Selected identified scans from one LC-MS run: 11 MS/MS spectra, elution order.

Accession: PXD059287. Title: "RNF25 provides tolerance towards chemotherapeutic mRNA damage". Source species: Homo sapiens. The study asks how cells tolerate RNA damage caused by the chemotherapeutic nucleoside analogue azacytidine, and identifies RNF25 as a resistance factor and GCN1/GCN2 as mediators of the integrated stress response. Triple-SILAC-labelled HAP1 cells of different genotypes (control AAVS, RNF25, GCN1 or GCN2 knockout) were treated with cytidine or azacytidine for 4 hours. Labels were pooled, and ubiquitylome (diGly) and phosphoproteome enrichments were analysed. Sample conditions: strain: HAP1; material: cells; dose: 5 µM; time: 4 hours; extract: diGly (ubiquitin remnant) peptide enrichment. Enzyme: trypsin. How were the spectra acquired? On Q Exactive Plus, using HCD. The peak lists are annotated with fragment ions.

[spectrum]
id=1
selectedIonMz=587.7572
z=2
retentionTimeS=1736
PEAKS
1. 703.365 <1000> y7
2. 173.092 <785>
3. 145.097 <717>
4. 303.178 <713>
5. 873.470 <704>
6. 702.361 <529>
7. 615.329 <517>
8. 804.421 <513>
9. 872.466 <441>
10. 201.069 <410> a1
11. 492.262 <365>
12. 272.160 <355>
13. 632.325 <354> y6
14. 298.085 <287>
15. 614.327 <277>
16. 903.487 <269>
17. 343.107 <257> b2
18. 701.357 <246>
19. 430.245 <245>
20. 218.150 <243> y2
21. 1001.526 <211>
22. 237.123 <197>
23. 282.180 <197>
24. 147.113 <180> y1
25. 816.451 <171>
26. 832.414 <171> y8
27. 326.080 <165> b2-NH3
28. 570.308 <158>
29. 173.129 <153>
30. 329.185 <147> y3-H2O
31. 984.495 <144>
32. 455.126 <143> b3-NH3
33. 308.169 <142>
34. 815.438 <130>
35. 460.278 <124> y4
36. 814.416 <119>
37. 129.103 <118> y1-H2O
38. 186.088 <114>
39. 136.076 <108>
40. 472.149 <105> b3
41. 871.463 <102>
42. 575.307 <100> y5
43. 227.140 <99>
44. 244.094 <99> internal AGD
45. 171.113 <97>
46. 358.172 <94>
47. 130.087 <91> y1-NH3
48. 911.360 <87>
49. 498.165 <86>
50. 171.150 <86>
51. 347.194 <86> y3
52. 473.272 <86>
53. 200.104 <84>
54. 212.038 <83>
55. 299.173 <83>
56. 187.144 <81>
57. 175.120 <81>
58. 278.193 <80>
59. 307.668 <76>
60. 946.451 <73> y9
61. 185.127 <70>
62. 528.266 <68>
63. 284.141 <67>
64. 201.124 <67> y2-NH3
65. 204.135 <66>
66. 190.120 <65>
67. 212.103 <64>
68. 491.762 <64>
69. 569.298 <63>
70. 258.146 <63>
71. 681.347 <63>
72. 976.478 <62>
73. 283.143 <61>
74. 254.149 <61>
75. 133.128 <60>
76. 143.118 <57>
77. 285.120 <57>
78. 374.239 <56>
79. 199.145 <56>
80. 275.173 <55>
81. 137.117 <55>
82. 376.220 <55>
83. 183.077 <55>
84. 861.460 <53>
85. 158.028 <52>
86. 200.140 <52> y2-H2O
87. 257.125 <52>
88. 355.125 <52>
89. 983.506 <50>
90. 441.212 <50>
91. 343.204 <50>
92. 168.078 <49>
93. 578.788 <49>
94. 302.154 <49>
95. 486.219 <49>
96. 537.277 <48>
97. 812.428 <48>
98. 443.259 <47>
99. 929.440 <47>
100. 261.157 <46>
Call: C[+125.0477]NEAGDIEAK
Reliability: 90%
Neutral mass: 1173.500 Da
Further peaks fit a co-eluting peptide: TAVVTGANSGIGK [z=2] - b2 173.092, y2 204.135, b3 272.160, y4 374.239, y9 804.421, y10 903.487

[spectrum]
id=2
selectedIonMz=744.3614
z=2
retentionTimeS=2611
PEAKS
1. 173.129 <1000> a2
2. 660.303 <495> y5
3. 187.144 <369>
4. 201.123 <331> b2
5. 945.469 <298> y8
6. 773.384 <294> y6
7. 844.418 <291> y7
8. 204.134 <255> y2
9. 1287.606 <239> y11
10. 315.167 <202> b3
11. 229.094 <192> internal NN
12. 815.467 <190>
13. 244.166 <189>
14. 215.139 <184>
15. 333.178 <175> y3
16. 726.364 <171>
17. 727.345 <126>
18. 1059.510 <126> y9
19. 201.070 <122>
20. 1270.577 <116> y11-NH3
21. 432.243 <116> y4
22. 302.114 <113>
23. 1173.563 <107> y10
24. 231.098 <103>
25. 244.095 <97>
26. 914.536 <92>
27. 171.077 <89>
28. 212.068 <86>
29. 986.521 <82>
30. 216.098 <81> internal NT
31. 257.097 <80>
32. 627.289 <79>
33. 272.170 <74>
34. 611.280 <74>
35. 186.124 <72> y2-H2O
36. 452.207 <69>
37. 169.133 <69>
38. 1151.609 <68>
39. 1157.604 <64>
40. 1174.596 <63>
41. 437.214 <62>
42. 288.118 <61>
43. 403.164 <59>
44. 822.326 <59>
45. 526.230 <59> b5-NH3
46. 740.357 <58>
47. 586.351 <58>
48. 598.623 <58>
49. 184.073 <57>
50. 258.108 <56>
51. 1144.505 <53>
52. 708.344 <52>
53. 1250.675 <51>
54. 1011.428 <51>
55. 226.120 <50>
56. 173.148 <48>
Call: SINNNTAIC[+125.0477]VEGK
Reliability: 90%
Neutral mass: 1486.708 Da

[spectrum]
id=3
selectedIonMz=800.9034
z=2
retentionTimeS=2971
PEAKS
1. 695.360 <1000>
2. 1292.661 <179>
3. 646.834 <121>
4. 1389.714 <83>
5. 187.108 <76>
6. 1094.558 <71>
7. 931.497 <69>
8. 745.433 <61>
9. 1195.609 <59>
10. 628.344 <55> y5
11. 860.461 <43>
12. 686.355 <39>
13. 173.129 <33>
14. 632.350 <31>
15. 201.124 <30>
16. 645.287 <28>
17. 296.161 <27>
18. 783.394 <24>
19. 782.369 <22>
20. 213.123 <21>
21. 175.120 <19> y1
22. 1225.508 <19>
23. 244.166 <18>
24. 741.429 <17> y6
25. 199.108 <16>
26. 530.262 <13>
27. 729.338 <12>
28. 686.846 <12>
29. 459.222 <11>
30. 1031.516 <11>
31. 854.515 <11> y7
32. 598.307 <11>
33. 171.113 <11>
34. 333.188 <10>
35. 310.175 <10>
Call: TDNNSNTLLPLQDR
Reliability: 90%
Calculated monoisotopic mass: 1599.7853 Da
Share of listed intensity explained: 4%
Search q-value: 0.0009
Neutral mass: 1599.792 Da

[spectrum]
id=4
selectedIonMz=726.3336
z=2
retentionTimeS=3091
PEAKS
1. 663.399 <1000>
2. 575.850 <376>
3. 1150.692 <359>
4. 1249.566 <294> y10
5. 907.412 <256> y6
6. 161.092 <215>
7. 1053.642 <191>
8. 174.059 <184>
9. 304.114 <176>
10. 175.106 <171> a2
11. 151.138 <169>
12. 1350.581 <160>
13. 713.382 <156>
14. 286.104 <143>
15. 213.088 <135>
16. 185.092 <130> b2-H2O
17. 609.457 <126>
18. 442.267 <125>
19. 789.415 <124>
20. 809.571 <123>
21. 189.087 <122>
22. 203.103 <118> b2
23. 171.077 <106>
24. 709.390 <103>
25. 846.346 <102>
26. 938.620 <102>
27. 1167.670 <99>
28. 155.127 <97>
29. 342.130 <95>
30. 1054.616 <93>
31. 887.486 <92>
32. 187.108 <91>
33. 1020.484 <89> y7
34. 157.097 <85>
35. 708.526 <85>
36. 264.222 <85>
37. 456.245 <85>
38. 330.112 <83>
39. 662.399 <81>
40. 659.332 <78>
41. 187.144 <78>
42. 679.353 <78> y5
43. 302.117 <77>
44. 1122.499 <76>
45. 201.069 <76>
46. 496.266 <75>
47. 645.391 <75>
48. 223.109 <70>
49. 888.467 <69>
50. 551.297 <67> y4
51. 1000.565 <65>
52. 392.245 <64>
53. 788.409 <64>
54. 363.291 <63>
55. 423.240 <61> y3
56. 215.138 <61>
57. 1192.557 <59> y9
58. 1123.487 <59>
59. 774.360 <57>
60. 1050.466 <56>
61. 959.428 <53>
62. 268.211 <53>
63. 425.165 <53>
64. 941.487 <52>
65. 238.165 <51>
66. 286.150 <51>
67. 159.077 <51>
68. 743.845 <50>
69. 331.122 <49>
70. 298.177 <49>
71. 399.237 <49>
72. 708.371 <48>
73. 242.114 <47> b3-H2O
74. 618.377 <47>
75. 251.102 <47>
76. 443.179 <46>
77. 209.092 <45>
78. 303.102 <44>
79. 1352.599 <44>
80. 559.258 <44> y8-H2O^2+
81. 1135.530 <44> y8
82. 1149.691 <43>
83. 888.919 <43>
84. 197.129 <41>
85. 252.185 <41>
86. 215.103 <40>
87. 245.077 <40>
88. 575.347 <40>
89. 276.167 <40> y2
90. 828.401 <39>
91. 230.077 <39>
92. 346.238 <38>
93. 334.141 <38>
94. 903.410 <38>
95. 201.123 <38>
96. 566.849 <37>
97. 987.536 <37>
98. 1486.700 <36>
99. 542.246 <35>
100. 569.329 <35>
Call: TTGGDIC[+125.0477]QQFTR
Reliability: 90%
Neutral mass: 1450.653 Da

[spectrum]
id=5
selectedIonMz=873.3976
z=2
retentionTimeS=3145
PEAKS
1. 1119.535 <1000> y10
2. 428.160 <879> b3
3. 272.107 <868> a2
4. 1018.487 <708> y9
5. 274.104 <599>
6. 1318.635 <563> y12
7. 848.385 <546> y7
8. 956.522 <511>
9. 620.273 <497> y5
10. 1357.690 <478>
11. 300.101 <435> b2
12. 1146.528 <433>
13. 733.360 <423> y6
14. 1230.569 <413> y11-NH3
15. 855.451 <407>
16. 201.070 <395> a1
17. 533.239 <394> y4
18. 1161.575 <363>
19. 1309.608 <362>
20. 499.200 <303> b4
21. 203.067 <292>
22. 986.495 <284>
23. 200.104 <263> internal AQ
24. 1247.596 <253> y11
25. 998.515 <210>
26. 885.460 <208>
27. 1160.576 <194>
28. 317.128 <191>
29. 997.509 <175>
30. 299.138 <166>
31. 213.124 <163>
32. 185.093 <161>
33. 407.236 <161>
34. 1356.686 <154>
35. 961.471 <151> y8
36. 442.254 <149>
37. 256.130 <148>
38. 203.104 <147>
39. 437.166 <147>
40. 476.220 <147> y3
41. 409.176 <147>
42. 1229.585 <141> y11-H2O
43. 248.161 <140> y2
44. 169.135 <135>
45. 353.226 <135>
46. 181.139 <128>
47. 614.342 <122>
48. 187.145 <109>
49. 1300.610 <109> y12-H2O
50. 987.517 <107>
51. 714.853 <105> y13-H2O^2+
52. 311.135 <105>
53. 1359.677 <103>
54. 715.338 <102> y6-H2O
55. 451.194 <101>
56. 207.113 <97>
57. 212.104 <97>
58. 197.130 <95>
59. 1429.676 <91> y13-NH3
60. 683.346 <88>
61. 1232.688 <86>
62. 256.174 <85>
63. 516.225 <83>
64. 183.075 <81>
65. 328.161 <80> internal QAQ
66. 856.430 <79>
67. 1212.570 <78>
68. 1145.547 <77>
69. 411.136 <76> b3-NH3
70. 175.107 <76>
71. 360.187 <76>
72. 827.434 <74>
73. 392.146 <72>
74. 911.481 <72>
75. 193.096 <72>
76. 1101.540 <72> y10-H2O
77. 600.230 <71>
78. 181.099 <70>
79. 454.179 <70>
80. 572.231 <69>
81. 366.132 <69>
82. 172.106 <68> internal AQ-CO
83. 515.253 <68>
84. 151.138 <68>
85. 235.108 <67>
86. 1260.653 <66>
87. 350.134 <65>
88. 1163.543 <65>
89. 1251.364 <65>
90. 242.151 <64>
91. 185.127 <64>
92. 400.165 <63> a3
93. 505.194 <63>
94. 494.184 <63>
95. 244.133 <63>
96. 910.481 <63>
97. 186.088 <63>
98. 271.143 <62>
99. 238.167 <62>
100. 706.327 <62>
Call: C[+125.0477]AQAQTGIDLSGC[+125.0477]TK
Reliability: 90%
Neutral mass: 1744.781 Da

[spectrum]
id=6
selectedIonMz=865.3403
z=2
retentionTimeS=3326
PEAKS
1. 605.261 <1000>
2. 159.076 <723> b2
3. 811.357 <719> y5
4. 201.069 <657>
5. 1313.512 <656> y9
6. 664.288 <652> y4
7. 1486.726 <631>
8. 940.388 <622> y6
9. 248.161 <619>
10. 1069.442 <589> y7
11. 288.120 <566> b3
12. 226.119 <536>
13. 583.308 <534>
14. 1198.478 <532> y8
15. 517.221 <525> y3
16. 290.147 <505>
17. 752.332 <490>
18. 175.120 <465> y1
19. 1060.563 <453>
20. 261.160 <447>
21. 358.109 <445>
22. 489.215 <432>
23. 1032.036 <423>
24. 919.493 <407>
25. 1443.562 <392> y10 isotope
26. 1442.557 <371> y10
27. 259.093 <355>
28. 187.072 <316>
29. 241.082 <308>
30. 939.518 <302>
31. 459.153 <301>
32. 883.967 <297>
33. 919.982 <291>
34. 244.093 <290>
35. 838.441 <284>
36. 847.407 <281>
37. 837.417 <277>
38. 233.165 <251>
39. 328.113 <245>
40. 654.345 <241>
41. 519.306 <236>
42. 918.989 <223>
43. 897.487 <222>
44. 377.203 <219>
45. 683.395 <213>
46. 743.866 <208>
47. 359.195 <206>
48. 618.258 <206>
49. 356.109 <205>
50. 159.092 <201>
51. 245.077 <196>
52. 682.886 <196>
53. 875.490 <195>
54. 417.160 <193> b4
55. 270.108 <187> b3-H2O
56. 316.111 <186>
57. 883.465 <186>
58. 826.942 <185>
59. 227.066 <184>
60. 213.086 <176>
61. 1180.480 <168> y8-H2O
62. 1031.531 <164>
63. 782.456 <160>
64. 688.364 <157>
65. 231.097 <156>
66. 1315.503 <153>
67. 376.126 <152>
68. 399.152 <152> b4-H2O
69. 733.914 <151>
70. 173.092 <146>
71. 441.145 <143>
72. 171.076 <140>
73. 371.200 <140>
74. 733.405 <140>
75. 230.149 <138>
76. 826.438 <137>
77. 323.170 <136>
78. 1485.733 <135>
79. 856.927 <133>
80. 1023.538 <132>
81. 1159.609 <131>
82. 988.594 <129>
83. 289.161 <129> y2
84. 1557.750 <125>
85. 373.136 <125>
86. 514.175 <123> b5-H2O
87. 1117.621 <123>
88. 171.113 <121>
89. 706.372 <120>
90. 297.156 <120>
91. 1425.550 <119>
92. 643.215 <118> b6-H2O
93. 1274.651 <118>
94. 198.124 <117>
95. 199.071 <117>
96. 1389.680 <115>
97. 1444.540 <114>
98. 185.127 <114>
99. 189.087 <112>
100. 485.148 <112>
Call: TGEEDEEEFFC[+125.0477]NR
Reliability: 90%
Neutral mass: 1728.666 Da

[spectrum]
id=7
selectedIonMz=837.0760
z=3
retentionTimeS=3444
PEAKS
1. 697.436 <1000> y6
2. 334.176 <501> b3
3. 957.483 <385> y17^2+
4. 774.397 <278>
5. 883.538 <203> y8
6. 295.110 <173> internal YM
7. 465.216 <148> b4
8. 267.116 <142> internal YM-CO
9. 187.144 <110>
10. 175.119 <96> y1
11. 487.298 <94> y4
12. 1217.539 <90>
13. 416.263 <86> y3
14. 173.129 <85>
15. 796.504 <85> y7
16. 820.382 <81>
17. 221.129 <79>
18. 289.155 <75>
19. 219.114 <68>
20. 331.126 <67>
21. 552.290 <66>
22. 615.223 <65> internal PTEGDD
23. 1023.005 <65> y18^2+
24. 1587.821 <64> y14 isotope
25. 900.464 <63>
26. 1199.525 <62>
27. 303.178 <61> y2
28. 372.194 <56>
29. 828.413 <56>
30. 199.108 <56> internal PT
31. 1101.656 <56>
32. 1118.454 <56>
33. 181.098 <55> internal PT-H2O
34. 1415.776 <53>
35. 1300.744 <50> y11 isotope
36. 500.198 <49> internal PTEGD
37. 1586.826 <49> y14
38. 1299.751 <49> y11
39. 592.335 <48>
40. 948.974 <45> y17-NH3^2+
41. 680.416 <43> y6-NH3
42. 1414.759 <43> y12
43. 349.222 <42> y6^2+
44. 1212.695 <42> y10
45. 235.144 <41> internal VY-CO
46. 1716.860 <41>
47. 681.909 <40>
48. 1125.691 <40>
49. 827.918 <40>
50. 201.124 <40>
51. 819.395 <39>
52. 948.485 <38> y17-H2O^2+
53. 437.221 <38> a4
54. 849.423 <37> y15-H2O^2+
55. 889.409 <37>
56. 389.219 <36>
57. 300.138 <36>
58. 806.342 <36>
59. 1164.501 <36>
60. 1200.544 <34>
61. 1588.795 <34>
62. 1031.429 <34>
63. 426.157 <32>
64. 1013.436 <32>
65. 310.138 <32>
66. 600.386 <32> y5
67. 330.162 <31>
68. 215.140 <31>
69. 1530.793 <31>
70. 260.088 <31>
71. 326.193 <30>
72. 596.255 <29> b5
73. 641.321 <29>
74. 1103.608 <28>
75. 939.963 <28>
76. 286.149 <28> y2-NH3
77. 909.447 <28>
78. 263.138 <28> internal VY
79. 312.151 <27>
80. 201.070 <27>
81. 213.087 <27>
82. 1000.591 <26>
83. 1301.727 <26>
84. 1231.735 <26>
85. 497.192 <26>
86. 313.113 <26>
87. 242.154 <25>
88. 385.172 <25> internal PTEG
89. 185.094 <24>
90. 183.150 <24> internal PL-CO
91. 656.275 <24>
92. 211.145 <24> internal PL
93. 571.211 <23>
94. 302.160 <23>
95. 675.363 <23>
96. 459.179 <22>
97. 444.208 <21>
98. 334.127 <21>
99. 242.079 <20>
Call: AVYMMPTEGDDSSK(gg)SVPLALQR
Reliability: 99%
Calculated monoisotopic mass: 2508.1989 Da
Share of listed intensity explained: 59%
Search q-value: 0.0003
Neutral mass: 2508.206 Da

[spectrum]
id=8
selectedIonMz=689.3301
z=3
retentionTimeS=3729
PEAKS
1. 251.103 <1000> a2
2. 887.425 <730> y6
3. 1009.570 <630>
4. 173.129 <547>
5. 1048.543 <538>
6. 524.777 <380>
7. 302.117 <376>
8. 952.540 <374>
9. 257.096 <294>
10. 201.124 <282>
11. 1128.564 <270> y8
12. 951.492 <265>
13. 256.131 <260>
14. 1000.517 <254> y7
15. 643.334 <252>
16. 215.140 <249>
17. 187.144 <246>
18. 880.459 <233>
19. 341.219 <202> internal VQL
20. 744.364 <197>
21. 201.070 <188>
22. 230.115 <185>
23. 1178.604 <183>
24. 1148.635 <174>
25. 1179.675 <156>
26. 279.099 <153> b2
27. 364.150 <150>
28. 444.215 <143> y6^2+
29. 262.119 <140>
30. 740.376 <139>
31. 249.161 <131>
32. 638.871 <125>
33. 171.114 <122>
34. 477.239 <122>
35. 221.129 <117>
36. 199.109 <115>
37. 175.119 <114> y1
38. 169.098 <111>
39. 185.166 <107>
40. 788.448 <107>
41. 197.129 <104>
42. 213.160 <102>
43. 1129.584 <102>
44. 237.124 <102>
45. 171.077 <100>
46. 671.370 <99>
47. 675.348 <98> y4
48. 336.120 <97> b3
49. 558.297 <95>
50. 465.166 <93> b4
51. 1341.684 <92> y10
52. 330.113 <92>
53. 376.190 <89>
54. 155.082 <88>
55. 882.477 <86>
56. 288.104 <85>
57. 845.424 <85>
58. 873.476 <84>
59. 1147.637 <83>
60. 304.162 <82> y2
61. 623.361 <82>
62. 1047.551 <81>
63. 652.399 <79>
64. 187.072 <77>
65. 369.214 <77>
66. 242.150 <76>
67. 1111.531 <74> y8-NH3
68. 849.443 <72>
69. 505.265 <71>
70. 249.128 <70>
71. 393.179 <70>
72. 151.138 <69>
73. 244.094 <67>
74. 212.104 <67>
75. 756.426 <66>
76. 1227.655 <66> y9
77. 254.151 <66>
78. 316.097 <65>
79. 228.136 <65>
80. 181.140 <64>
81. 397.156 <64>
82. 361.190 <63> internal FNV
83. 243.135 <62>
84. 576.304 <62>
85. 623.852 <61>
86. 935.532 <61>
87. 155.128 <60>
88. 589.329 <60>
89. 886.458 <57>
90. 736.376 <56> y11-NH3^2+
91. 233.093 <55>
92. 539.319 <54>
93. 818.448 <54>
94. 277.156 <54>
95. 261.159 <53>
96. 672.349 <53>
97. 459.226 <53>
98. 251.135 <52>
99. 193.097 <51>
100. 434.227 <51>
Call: DYGEIFNVQLPDK(gg)EER
Reliability: 99%
Calculated monoisotopic mass: 2064.9752 Da
Share of listed intensity explained: 24%
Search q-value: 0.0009
Neutral mass: 2064.968 Da

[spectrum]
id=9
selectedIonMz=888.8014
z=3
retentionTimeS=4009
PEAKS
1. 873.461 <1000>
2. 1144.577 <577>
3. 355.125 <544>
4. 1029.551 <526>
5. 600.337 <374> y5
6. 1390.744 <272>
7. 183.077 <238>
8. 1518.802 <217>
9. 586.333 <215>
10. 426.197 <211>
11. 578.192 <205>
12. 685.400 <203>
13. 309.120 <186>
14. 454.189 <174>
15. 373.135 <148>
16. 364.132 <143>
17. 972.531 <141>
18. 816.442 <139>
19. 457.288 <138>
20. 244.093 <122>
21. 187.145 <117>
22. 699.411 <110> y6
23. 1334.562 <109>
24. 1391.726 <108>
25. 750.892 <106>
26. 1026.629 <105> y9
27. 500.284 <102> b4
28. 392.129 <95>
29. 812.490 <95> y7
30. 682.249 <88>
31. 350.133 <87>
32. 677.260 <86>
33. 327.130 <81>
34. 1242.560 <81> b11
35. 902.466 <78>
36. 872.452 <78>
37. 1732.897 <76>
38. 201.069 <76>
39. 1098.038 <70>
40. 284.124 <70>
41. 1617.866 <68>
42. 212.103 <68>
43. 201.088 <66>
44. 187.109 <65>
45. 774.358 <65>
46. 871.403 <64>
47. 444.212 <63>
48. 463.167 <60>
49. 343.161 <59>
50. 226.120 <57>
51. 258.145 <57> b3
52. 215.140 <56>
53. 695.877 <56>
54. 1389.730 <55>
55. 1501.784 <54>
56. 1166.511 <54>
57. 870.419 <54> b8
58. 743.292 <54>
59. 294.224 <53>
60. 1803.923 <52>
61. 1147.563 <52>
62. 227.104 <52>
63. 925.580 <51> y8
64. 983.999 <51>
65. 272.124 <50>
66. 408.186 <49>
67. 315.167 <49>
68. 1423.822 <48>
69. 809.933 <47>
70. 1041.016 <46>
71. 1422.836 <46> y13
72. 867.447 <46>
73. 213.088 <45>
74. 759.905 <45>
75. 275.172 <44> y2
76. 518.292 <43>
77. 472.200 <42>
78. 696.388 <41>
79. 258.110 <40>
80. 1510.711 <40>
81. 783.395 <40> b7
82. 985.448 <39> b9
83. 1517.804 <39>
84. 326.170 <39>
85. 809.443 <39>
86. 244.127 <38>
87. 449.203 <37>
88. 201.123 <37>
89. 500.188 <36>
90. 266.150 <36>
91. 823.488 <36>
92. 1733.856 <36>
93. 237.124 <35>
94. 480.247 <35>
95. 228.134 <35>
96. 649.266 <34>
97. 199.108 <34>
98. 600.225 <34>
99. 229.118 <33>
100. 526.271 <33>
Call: TGVK(gg)PDASDQEPEGLTLLVPDIQK
Reliability: 90%
Calculated monoisotopic mass: 2663.3654 Da
Share of listed intensity explained: 11%
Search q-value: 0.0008
Neutral mass: 2663.382 Da

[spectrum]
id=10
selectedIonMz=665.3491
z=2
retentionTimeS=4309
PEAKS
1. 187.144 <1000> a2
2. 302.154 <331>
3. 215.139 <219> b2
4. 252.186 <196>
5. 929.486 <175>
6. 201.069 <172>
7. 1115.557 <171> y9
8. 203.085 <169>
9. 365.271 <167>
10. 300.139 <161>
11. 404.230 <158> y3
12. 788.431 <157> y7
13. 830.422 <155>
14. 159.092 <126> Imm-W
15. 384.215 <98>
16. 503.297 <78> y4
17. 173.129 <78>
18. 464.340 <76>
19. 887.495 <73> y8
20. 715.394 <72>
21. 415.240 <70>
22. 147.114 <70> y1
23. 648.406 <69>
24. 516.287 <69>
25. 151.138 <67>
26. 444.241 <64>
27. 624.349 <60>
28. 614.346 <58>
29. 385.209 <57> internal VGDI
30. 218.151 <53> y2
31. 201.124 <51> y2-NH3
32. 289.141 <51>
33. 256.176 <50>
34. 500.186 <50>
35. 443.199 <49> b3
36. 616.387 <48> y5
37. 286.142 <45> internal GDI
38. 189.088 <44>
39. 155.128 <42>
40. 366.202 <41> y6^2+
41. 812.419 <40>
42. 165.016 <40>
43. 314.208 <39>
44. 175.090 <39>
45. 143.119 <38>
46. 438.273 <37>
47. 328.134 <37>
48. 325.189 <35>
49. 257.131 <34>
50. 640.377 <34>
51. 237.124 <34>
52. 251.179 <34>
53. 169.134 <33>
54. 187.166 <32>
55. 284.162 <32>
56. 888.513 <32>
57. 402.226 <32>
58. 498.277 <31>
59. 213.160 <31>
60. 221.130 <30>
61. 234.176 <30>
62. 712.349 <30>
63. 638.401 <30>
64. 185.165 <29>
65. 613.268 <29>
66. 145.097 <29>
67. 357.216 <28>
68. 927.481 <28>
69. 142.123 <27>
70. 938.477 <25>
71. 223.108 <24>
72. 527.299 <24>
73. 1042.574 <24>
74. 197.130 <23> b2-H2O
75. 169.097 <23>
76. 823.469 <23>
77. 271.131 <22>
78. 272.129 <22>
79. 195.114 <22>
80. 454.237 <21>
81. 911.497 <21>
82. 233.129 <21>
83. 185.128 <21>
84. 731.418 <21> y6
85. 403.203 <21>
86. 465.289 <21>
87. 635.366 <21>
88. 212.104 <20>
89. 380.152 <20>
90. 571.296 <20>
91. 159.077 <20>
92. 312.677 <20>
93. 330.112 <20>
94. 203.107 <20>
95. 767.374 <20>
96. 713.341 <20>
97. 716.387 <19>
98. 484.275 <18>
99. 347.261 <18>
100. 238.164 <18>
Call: TIC[+125.0477]VGDIVWAK
Reliability: 90%
Neutral mass: 1328.684 Da

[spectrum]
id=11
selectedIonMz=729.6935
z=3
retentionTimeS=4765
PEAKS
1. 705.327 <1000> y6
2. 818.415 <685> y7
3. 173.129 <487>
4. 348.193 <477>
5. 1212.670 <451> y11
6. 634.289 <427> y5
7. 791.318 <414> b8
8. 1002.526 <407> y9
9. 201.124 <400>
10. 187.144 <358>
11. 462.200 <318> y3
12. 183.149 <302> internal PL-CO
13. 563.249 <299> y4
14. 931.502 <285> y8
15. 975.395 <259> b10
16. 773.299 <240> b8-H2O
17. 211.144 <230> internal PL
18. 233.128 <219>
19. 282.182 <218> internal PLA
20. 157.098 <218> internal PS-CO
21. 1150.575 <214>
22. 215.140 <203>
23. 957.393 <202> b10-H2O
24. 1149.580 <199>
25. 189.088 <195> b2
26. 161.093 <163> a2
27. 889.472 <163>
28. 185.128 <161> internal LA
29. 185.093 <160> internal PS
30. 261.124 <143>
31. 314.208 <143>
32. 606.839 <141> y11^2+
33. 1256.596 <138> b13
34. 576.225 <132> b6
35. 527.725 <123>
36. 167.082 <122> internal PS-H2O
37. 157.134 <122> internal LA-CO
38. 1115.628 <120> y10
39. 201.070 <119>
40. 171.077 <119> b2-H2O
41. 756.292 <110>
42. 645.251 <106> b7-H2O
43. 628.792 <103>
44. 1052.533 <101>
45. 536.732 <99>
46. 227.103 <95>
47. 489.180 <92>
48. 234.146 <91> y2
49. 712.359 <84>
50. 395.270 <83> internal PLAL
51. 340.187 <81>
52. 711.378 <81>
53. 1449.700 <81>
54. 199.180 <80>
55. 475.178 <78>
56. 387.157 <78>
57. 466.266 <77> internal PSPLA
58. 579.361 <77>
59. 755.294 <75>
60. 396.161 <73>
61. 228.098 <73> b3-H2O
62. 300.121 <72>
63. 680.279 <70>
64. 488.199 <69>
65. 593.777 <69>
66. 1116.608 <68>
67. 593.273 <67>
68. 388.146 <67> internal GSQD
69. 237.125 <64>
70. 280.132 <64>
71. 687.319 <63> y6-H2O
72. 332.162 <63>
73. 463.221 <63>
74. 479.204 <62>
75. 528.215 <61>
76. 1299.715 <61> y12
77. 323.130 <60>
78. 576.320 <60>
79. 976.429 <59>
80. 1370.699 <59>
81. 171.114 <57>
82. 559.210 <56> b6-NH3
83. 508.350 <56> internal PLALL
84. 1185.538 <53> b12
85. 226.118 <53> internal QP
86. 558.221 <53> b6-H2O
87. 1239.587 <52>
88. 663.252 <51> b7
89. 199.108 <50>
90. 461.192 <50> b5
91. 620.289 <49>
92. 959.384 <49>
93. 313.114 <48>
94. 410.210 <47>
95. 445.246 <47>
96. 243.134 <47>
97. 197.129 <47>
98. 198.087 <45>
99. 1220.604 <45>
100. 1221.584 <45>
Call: TSGSQDSQPSPLALLAATC[+125.0477]SK
Reliability: 90%
Neutral mass: 2186.059 Da